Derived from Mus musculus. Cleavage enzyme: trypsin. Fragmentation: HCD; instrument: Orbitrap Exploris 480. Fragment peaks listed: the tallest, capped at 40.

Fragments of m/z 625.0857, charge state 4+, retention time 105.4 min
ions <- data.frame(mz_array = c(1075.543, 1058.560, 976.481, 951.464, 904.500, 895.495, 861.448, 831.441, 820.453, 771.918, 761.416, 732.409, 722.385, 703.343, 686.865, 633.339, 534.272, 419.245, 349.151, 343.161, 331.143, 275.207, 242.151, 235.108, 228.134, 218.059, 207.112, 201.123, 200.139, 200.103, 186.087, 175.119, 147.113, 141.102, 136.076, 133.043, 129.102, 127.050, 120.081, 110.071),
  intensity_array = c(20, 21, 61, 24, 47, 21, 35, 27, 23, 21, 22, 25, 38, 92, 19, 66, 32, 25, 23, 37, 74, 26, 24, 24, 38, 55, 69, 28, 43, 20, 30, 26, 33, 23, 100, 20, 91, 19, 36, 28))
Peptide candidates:
- AYNIDIPATQQTTHIEALLEKK	0.90
Monoisotopic mass: 2496.3224 Da
Mass error: -3.5 ppm
Bond coverage: 6 of 21
Source protein: Structural maintenance of chromosomes flexible hinge domain-containing protein 1 (Smchd1, Q6P5D8)
Species: Mus musculus
Assignments:
imm(H)	110.07
y1-H2O	129.10
imm(Y)	136.08
y1	147.11
a2	207.11
b2	235.11
y2	275.21
b3-H2O	331.14
int NID	343.16
b3	349.15
y13-NH3^2+	761.42
y14^2+	820.45
y16-H2O^2+	895.50
y16^2+	904.50